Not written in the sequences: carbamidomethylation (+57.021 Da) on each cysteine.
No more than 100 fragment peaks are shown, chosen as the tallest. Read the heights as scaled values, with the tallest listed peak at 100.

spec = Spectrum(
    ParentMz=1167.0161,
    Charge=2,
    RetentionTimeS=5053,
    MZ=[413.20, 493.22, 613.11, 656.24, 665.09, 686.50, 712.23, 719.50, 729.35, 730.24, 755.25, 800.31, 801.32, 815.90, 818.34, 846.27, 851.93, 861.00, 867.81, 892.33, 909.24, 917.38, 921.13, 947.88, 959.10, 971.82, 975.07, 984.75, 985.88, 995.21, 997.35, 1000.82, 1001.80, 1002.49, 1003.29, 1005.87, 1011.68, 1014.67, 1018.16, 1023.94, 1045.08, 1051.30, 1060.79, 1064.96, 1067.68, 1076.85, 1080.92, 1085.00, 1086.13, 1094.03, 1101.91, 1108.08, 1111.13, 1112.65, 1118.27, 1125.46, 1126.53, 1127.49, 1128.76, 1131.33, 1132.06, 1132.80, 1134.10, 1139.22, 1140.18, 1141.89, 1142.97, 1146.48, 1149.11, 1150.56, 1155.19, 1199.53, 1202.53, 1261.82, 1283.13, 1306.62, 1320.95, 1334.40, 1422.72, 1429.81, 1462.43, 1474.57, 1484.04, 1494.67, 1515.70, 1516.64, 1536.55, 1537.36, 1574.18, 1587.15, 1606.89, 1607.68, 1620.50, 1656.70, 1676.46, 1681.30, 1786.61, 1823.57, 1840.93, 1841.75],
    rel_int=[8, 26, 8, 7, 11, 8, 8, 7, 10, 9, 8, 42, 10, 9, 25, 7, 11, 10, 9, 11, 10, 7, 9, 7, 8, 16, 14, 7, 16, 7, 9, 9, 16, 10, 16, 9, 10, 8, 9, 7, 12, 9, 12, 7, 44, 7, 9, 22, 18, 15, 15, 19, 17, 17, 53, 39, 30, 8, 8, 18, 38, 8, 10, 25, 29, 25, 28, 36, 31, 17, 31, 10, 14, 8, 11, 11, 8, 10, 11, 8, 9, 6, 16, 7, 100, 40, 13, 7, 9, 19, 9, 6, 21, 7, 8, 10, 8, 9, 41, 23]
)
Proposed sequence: MDATANDVPSEFDVQGYPTLY
P(correct): 90%
Error: -1.2 ppm | Backbone bonds with an ion: 6 of 20 | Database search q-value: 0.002 | Neutral mass: 2332.018 Da | Specificity: one end was not made by the enzyme | Order taken from the database: M1-V8, P9-S10, F12-Q15, P18-Y21
Identified fragments:
- 493.22: y4
- 656.24: y5
- 800.31: b8-H2O
- 818.34: b8
- 1002.49: b10
- 1131.33: b11
- 1202.53: y10
- 1474.57: b14-H2O
- 1515.70: y13
- 1516.64: y13 isotope
- 1620.50: b15
- 1840.93: b17
- 1841.75: b17 isotope

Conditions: The proteins had been digested by trypsin. Fragmentation by CID. Fragment tolerance: 0.5 m/z.